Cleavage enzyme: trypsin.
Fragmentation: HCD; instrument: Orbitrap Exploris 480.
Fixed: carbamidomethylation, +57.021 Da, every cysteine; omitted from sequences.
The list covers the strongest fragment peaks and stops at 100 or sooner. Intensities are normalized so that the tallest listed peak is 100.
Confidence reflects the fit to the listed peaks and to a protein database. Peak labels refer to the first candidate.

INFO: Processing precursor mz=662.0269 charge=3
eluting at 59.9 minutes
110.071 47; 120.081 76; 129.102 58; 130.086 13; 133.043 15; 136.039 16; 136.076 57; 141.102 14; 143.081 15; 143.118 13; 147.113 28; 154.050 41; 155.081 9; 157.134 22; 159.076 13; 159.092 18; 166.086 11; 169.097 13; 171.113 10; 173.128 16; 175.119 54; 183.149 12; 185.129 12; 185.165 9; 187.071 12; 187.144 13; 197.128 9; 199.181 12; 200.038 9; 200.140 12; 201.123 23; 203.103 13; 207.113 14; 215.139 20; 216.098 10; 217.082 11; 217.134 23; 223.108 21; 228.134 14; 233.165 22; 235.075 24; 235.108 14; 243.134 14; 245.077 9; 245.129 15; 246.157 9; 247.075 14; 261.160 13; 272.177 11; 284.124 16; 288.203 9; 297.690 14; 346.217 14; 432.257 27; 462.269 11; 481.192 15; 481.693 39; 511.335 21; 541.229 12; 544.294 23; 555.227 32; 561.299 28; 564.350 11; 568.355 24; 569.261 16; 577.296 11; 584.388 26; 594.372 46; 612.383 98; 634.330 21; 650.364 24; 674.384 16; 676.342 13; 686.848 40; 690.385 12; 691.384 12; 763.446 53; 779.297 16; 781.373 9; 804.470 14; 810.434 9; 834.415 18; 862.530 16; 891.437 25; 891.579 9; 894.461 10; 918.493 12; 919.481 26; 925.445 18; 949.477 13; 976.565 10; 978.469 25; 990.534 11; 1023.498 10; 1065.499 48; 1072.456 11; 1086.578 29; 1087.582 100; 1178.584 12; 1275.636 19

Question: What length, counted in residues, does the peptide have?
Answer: 19 amino acid residues.

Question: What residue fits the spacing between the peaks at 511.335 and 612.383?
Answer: Gap of 101.048 observed, consistent with residue mass 101.048 for threonine (T).

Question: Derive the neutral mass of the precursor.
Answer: (m/z − 1.00728) × 3 = 1983.059 Da.

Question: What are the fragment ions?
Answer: 133.043 -> C(cam) immonium; 175.119 -> y1; 297.690 -> b6-H2O(2+); 346.217 -> b7-H2O(2+); 432.257 -> y4; 511.335 -> b5; 561.299 -> y5; 584.388 -> a6; 594.372 -> b6-H2O; 612.383 -> b6; 674.384 -> y6; 686.848 -> y13(2+); 834.415 -> y7; 891.437 -> y8; 978.469 -> y9; 1065.499 -> y10; 1178.584 -> y11; 1275.636 -> y12

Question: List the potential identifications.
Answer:
* RGALLTPPLSSGCLEGVTR - 99%

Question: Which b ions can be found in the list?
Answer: b5 and b6.

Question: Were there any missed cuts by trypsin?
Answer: 1 found, after R1.

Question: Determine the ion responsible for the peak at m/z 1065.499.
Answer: Assignment for m/z 1065.499: y10, i.e. the last 10 residues (SSGCLEGVTR), charge 1+.

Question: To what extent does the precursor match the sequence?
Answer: The error is +0.9 ppm relative to the theoretical m/z of 662.0263.